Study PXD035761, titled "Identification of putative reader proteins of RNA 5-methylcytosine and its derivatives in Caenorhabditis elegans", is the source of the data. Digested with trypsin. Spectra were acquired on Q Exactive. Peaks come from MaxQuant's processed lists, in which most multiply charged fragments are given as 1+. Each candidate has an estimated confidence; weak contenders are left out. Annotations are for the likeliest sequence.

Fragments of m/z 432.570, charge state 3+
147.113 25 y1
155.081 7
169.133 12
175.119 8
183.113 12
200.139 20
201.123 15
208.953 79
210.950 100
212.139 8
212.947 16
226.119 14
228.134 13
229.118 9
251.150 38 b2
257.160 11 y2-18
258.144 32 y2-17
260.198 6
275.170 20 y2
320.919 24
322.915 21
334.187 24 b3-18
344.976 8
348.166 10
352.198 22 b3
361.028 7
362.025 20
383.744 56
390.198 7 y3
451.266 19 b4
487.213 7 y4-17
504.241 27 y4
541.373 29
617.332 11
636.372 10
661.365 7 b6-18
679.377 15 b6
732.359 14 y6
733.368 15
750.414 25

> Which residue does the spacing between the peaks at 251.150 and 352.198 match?
They sit 101.048 apart, and that matches threonine (T) (residue mass 101.048).

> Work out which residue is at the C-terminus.
Lysine (K)

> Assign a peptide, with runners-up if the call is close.
LHTVIDLNDQK
Reliability: 99%

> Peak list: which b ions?
b2, b3, b4 and b6.

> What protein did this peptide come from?
rRNA biogenesis protein RRP5 (let-716, Q18038), residues 932 to 942.

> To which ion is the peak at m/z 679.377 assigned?
The peak at m/z 679.377 is assigned to b6, which represents the first 6 residues (LHTVID), charge 1+.

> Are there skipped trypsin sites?
Missed sites: 0.